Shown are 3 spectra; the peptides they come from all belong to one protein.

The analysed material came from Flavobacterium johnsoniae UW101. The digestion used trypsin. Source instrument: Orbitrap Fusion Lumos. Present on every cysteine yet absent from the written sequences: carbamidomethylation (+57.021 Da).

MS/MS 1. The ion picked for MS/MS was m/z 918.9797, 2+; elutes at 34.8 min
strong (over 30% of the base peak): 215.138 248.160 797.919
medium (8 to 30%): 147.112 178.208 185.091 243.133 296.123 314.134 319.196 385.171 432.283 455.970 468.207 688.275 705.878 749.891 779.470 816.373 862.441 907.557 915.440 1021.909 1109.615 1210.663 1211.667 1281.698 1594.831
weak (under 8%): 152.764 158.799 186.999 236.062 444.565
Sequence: IEPSEATSDKVFTLATK, probability 0.99
Annotated peaks: 797.919: y15++, 215.138: a2, 248.160: y2, 1211.667: y11 iso1, 1281.698: y12, 1109.615: y10, 314.134: int EPS, 243.133: b2, 1210.663: y11, 296.123: int EPS-H2O, 185.091: int PS, 319.196: y3, 907.557: y8, 1594.831: y15, 705.878: y13++, 385.171: int PSEA, 147.112: y1, 779.470: y7, 862.441: y16++, 432.283: y4

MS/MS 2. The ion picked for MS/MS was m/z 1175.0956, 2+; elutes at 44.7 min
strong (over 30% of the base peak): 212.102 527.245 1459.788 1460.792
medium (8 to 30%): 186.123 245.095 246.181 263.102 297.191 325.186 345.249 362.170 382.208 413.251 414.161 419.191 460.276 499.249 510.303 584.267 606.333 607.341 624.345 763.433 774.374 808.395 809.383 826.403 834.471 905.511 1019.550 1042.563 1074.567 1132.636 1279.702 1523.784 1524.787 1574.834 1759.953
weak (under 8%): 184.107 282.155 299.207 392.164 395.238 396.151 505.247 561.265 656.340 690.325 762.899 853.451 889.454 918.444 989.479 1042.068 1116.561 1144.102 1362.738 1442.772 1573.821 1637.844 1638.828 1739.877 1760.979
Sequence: SDPNIGKNPM(ox)FLNAAGVFDVVK, probability 0.99
Annotated peaks: 1460.792: y14-CH4SO iso1, 1459.788: y14-CH4SO, 527.245: b5, 414.161: b4, 607.341: y5, 826.403: b8, 325.186: int PNI, 1524.787: y14 iso1, 763.433: y7, 246.181: y2, 345.249: y3, 834.471: y8, 1019.550: y10, 1523.784: y14, 510.303: int PNIGK, 624.345: int PNIGKN, 499.249: a5, 905.511: y9, 1132.636: y11, 362.170: int VFD, 1279.702: y12, 382.208: int PNIG, 460.276: y4, 808.395: b8-H2O, 584.267: b6, 413.251: int NIGK, 419.191: int GVFD, 809.383: b8-NH3, 505.247: int PM(ox)FL, 1362.738: y13-CH4SO, 1637.844: y15, 299.207: int IGK, 392.164: int PM(ox)F, 396.151: b4-H2O, 690.325: int PM(ox)FLNA

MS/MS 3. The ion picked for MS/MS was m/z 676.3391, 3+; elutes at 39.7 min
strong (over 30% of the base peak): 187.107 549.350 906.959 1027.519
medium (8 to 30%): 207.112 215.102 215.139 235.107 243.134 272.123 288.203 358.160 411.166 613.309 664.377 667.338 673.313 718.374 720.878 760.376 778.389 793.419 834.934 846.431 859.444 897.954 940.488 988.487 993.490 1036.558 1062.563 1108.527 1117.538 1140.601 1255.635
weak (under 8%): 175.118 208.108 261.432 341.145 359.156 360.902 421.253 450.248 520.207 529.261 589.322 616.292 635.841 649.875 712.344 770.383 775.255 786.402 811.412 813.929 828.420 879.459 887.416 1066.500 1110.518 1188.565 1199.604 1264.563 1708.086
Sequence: DVGSIDGKDISFEDFRVK, probability 0.99
Annotated peaks: 187.107: a2, 906.959: y16++, 1027.519: y8, 549.350: y4, 778.389: y13++, 720.878: y12++, 1255.635: y10, 235.107: int SF, 215.102: b2, 940.488: y7, 793.419: y6, 1140.601: y9, 207.112: int SF-CO, 673.313: b13-H2O++, 834.934: y14++, 272.123: b3, 664.377: y5, 897.954: y16-H2O++, 887.416: b9, 341.145: b4-H2O, 359.156: b4

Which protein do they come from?
Periplasmic chaperone PpiD (Fjoh_1415, A5FK18).

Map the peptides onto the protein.
DVGSIDGKDISFEDFRVK (42-59), SDPNIGKNPMFLNAAGVFDVVK (111-132), IEPSEATSDKVFTLATK (461-477).

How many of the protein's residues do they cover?
57/699 residues (8%).